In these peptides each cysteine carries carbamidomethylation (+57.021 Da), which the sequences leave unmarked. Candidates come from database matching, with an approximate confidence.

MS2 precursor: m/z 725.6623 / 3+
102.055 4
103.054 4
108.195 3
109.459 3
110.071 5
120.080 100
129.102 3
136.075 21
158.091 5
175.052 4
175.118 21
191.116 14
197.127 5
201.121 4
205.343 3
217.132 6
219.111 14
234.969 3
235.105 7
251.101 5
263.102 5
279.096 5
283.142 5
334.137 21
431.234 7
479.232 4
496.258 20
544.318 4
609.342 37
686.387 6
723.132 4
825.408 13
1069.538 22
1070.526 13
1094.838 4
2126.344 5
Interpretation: FADYFDFAEPFTDLPSHR
Reliability: 90%
Mods: none
Chemical formula: C103H135N23O30
Error: -4.3 ppm
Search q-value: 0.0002
Species: Streptomyces coelicolor
Neutral mass: 2173.965 Da
Order not shown by the fragments: F1-A2, Y4-E9, P10-F11, T12-D13, P15-H17
Matched peaks:
102.055 imm. E
110.071 imm. H
120.080 imm. F
136.075 imm. Y
158.091 y(1)-NH3
175.118 y(1)
191.116 a(2)
219.111 b(2)
235.105 int(FD-CO)
251.101 int(DY-CO)
263.102 int(FD)
279.096 int(DY)
334.137 b(3)
479.232 y(4)-NH3
496.258 y(4)
609.342 y(5)
825.408 y(7)
1069.538 y(9)

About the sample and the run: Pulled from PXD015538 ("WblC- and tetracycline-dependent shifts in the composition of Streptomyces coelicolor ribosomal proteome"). In terms of species, the sample is from Streptomyces coelicolor A3(2). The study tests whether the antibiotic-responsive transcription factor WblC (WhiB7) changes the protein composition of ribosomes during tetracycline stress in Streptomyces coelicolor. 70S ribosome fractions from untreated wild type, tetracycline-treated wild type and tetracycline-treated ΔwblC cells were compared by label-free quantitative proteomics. Sample details: strain: A3(2); material: 70S ribosome fraction; genotype: wild type; treatment: untreated. Digestion: trypsin. Instrument: Q Exactive; fragmentation: HCD.